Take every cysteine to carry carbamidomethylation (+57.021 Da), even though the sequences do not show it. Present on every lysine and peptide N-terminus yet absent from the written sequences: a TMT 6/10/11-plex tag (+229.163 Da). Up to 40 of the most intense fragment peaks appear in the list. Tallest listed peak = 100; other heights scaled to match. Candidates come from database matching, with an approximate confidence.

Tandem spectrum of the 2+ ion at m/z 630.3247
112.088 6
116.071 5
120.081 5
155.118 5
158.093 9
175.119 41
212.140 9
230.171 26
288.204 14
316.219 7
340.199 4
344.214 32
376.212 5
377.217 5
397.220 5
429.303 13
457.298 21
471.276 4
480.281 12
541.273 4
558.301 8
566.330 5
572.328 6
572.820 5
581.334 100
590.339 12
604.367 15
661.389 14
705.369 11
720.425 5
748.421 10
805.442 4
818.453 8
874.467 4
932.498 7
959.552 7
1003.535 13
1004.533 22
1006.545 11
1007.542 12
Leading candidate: NLFGSGS(+79.97)LR
Match probability: 98%
Alternatives: n/a
Modifications: phosphorylation on S7
Elemental formula: C49[13C]4H88N14[15N]O18P
Calculated mass: 1258.6274 Da
Precursor error: +5.9 ppm
Share of listed intensity explained: 69%
Species: Mus musculus
Observed mass: 1258.635 Da
Ion assignments:
112.088 6 imm R-NH3
116.071 5 none
120.081 5 imm F
155.118 5 none
158.093 9 y1-NH3
175.119 41 y1
212.140 9 none
230.171 26 intact tag
288.204 14 y2
316.219 7 a1
340.199 4 none
344.214 32 b1
376.212 5 none
377.217 5 none
397.220 5 none
429.303 13 a2
457.298 21 b2
471.276 4 none
480.281 12 none
541.273 4 none
558.301 8 y6-H3PO4
566.330 5 none
572.328 6 none
572.820 5 none
581.334 100 p-H3PO4++
590.339 12 none
604.367 15 b3
661.389 14 b4
705.369 11 y7-H3PO4
720.425 5 a5
748.421 10 b5
805.442 4 b6
818.453 8 y8-H3PO4
874.467 4 b7-H3PO4
932.498 7 none
959.552 7 none
1003.535 13 none
1004.533 22 none
1006.545 11 none
1007.542 12 none

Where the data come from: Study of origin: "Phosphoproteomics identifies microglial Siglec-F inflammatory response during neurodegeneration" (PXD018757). The sample is from Mus musculus. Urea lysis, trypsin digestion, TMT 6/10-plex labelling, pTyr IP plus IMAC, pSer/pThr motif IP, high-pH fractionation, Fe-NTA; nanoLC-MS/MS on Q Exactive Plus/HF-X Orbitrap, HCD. Conditions of this sample: method: TMT labelled, phosphopeptide enrichment, LC-MS/MS. For digestion, trypsin was used. The data were collected using HCD fragmentation.